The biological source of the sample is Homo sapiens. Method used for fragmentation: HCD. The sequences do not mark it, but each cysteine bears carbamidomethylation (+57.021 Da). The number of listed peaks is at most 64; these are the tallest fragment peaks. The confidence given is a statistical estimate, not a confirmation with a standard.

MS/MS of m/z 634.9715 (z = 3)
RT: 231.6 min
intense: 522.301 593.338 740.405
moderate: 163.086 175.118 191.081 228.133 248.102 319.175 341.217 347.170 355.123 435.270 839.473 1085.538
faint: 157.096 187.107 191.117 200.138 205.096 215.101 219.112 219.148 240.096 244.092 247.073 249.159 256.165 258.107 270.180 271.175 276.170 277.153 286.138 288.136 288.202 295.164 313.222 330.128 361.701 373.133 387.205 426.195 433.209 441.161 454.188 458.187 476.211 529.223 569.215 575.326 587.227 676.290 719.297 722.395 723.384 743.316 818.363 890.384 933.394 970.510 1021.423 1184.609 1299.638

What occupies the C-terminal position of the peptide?
R, that is, arginine.

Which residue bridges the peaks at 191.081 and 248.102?
The gap equals 57.021 and corresponds to glycine (G), which has a residue mass of 57.021.

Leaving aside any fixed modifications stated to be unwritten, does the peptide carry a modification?
Yes, report carbamylation on the N-terminus.

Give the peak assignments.
175.118	y1+ +R
288.202	y2+ +I
435.270	y3+ +F
522.301	y4+ +S
593.338	y5+ +A
740.405	y6+ +F
839.473	y7+ +V
970.510	y8+ +M
1085.538	y9+ +D
1184.609	y10+ +V
1299.638	y11+ +D
191.081	b1+ +[Carbamyl]-F
248.102	b2+ +G
347.170	b3+ +V
476.211	b4+ +E
719.297	b6+ +QD
818.363	b7+ +V
933.394	b8+ +D
271.175	y2-NH3+
575.326	y5-H2O+
722.395	y6-H2O+
723.384	y6-NH3+
361.701	y6-H2O++
163.086	a1+
319.175	a3+
157.096	internal-GV
187.107	internal-DV-CO
191.117	internal-FA-CO
215.101	internal-DV
219.112	internal-FA
240.096	internal-EQ-H2O
244.092	internal-QD
247.073	internal-DM
258.107	internal-EQ
286.138	internal-GVE
330.128	internal-DVD
355.123	internal-EQD-H2O
373.133	internal-EQD
458.187	internal-QDVD

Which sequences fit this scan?
[Carbamyl]-FGVEQDVDMVFASFIR (99%)

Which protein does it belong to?
Pyruvate kinase PKM (PKM, P14618), residues 231 to 246.

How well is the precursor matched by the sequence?
Error in ppm: -2.9 (calculated m/z 634.9733).

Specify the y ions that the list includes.
y1, y2, y3, y4, y5, y6, y7, y8, y9, y10 and y11.

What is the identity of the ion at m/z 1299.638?
m/z 1299.638 is labelled y11+, which refers to the last 11 residues (DVDMVFASFIR), charge 1+.